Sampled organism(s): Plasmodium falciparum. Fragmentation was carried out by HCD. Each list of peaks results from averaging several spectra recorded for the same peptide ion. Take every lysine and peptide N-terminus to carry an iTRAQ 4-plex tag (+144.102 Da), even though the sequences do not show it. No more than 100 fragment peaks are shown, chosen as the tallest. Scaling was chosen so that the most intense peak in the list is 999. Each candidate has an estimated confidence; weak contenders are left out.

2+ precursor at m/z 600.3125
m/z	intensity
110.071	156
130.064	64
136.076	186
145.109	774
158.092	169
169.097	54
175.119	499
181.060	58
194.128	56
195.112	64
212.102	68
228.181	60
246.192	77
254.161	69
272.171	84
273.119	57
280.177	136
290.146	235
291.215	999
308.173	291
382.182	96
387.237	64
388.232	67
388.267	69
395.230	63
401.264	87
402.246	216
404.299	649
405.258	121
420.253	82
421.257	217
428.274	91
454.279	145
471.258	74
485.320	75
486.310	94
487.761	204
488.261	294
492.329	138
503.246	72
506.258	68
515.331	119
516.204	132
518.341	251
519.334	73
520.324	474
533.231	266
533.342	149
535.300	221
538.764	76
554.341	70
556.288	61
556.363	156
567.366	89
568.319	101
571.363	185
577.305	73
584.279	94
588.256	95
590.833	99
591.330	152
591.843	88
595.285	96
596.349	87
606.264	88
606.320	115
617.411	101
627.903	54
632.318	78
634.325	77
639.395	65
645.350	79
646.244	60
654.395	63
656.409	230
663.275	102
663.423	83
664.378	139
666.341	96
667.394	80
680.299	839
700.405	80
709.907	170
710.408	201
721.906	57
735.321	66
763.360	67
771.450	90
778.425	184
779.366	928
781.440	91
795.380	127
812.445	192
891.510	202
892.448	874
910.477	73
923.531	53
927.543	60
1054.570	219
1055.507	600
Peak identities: 136.076 -> Y immonium; 145.109 -> intact tag; 158.092 -> y1-NH3; 175.119 -> y1; 273.119 -> y2-NH3; 280.177 -> a1; 290.146 -> y2; 308.173 -> b1; 421.257 -> b2; 492.329 -> a3; 516.204 -> y4-NH3; 520.324 -> b3; 533.231 -> y4; 639.395 -> a4; 663.275 -> y5-NH3; 667.394 -> b4; 680.299 -> y5; 779.366 -> y6; 781.440 -> b5; 892.448 -> y7; 910.477 -> b6
Sequence: YIVFNEDR (99%)
Modifications: only the fixed ones | Chemical formula: C52[13C]3H82N13[15N]O16 | Theoretical neutral mass: 1198.6104 Da | Intensity explained: 39%